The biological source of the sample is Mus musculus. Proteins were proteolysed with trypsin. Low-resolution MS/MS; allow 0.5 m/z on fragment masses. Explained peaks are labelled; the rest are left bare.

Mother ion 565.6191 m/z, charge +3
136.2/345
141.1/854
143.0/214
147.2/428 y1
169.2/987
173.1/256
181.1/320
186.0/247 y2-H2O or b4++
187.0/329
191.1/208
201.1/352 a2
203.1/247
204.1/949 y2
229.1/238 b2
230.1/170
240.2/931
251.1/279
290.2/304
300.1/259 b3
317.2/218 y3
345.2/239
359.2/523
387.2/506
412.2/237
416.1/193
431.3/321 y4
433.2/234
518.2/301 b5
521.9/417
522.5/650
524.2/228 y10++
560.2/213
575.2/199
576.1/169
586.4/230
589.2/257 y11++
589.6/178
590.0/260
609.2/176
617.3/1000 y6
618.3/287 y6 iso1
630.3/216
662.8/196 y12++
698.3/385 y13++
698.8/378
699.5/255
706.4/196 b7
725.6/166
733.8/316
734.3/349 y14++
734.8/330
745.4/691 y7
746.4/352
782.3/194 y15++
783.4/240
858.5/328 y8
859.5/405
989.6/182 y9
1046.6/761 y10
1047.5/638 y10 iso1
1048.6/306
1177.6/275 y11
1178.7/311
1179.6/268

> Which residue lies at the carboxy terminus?
Lysine, i.e. K.

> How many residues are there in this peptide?
Its length is 16 residues.

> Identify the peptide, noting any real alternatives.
{"MPAAFMGMLKGENLGK": 0.99}

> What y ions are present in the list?
y1, y2, y3, y4, y6, y7, y8, y9, y10, y11, y12, y13, y14 and y15.

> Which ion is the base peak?
That's y6 at m/z 617.3, in other words the last 6 residues (GENLGK), charge 1+.